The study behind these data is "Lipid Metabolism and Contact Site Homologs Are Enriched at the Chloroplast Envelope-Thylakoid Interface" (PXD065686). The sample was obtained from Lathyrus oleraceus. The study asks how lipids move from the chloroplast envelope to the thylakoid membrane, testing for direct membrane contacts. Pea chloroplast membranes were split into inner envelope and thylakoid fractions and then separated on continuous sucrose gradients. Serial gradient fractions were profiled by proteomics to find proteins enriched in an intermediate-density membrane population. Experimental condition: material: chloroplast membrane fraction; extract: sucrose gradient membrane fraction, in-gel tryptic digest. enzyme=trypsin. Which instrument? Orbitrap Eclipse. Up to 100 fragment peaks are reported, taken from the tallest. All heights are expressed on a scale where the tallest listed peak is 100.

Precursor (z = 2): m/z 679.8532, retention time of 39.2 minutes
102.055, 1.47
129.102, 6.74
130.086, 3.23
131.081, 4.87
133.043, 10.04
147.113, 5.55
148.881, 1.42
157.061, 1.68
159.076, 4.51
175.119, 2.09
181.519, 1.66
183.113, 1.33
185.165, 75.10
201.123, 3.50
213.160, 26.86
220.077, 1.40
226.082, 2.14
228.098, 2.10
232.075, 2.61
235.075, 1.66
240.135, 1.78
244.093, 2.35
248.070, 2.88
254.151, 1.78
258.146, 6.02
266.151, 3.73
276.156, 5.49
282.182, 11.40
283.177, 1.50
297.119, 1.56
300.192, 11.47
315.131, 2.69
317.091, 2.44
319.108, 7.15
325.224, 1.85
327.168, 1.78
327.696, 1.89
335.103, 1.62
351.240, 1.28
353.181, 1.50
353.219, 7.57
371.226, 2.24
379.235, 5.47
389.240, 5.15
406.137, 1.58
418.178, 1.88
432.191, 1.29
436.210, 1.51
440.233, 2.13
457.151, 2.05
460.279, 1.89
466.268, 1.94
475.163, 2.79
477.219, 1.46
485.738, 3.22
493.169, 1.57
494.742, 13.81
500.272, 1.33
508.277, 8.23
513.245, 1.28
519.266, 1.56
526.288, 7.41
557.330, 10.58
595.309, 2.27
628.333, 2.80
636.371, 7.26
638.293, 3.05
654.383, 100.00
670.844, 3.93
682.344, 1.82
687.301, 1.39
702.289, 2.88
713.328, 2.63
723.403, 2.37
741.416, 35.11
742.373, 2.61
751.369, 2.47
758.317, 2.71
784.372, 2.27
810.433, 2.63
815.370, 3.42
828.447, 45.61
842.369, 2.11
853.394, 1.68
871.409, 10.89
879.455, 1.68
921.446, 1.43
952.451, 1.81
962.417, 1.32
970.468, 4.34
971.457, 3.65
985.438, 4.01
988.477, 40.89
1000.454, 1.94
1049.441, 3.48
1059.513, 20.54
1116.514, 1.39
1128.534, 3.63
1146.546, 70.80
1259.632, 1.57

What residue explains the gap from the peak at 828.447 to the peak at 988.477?
The residue matching the gap of 160.030 is cysteine (C) with carbamidomethylation, residue mass 160.031.

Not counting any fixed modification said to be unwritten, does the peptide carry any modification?
Yes. Modification entry: carbamidomethylation on C5.

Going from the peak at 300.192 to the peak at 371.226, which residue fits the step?
With a residue mass of 71.037, alanine (A) matches the gap of 71.034.

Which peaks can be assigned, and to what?
102.055 is immonium E | 129.102 is y1-H2O | 130.086 is y1-NH3 | 131.081 is internal SA-CO | 133.043 is immonium C(cam) | 147.113 is y1 | 159.076 is internal SA | 183.113 is internal IS-H2O | 185.165 is a2 | 201.123 is internal IS | 213.160 is b2 | 220.077 is internal C[Carbamidomethyl]S-CO | 232.075 is internal AC[Carbamidomethyl] | 248.070 is internal C[Carbamidomethyl]S | 258.146 is y2-H2O | 266.151 is internal PPA | 276.156 is y2 | 282.182 is b3-H2O | 300.192 is b3 | 317.091 is internal C[Carbamidomethyl]SS-H2O | 319.108 is internal SAC[Carbamidomethyl] | 327.696 is y6 2+ | 335.103 is internal C[Carbamidomethyl]SS | 353.181 is internal SPPA | 353.219 is b4-H2O | 371.226 is b4 | 379.235 is internal PPAL | 389.240 is y3 | 406.137 is internal SAC[Carbamidomethyl]S | 432.191 is internal ISAC[Carbamidomethyl] | 460.279 is y4 | 485.738 is y9-H2O 2+ | 494.742 is y9 2+ | 508.277 is internal PPALE | 513.245 is b5-H2O | 557.330 is y5 | 636.371 is y6-H2O | 654.383 is y6 | 670.844 is parent-H2O 2+ | 723.403 is y7-H2O | 741.416 is y7 | 784.372 is b8-H2O | 810.433 is y8-H2O | 828.447 is y8 | 952.451 is b10-H2O | 970.468 is b10 | 971.457 is y9-NH3 | 988.477 is y9 | 1059.513 is y10 | 1128.534 is y11-H2O | 1146.546 is y11 | 1259.632 is y12

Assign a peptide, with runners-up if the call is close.
VISAC[Carbamidomethyl]SSPPALEK [almost certain, 99%]